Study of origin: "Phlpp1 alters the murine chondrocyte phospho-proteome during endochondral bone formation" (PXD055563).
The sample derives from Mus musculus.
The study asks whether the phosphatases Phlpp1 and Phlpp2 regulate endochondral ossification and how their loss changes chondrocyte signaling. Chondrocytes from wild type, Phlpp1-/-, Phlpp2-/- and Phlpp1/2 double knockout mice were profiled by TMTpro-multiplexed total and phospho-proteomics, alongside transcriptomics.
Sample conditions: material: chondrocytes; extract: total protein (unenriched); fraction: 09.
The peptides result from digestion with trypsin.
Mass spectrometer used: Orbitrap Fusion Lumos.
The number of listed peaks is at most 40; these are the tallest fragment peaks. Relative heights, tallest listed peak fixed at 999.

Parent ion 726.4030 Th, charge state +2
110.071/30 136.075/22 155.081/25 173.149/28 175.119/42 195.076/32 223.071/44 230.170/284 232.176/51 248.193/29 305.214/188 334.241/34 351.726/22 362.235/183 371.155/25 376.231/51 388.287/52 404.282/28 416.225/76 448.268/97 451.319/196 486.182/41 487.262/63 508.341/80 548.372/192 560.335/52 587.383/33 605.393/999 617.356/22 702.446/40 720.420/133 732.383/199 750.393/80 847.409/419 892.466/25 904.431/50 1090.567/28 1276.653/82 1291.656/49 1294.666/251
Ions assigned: 451.319 (y1); 548.372 (y2); 605.393 (y3); 720.420 (y4); 892.466 (y6); 1090.567 (y8); 362.235 (b1); 560.335 (b3); 617.356 (b4); 732.383 (b5); 847.409 (b6); 904.431 (b7); 587.383 (y3-18); 334.241 (a1); 155.081 (int. GP); 371.155 (int. PTGD); 486.182 (int. PTGDD); 305.214 (intact tag)
Plausible peptides:
#1 (tmtpro)-GPTGDDGPK(tmtpro) [99%]
Elemental formula: C50[13C]14H104N12[15N]4O21; Precursor error: +0.1 ppm; Matched intensity: 65%